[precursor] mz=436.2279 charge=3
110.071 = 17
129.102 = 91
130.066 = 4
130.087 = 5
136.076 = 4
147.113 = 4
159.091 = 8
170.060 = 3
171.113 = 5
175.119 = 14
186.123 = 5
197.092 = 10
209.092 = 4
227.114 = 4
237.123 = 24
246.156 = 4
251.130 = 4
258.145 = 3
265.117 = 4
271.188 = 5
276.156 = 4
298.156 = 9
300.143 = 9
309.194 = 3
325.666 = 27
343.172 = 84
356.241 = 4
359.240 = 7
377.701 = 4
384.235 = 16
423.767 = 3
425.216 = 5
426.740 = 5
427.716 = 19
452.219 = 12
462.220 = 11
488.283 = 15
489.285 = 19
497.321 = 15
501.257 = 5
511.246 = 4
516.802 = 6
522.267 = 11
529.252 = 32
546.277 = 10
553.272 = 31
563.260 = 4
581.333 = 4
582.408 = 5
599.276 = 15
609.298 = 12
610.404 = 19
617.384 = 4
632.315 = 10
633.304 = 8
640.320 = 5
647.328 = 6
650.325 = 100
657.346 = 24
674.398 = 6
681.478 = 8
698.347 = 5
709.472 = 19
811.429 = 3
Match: RADWKPTYNR
Match probability: 99%
PTMs: none
Elemental formula: C58H87N19O16
Precursor mass error: +3.1 ppm
Backbone bonds with an ion: 5 of 9
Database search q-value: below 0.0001
Species: Akkermansia muciniphila
Observed mass: 1305.662 Da
Annotated peaks:
175.119 y1
553.272 y4
650.325 y5
325.666 y5^2+
343.172 b3
529.252 b4
657.346 b5
377.701 b6^2+
632.315 y5-18
633.304 y5-17
640.320 b5-17
501.257 a4
237.123 int TY-28
265.117 int TY
136.076 immonium Y
159.091 immonium W
Looks chimeric with: RNIILVHGEEK, 3+, precursor 436.59. Ions: y1 147.113, y2 276.156, b3 384.235, y4 462.220, b4 497.321, y5 599.276, b5 610.404, y6 698.347, b6 709.472, y7 811.429

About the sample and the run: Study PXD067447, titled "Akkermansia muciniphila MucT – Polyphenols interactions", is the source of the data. The sample was sourced from Akkermansia muciniphila ATCC BAA-835. Sample details: strain: MucT (ATCC BAA-835); material: cells; medium: basal medium; treatment: vehicle control; time: 21 h. The enzyme used for digestion was trypsin. Acquired on Orbitrap Exploris 480 with HCD.